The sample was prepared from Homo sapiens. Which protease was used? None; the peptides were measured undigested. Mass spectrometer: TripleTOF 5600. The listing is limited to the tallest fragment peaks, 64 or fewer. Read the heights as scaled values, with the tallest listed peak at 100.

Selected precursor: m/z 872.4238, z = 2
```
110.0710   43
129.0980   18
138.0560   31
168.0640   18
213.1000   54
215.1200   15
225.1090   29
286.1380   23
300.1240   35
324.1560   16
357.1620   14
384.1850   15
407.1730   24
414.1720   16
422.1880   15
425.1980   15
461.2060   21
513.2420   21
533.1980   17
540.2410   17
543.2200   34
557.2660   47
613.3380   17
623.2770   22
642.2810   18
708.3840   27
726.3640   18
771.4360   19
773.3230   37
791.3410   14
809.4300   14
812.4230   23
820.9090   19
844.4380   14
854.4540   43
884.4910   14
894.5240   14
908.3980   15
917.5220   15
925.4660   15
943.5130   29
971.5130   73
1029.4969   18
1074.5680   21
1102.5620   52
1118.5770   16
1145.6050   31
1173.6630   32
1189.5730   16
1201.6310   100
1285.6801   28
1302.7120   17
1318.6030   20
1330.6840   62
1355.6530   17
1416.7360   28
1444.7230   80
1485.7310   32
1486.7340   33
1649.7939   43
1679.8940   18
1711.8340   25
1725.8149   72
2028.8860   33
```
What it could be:
1) RPSTDTITVMVENSHG, fairly high
Modified residues: none
Precursor mass error: +4.2 ppm
Intensity explained: 39%
Bond coverage: 7 of 15
Precursor neutral mass: 1742.833 Da
Annotated peaks:
imm H: 110.0710
y2: 213.1000
y4: 414.1720
b5-NH3: 540.2410
y5: 543.2200
b5: 557.2660
y6: 642.2810
y7: 773.3230
b8-H2O: 854.4540
b9: 971.5130
a10: 1074.5680
b10: 1102.5620
b11: 1201.6310
b12: 1330.6840
b13: 1444.7230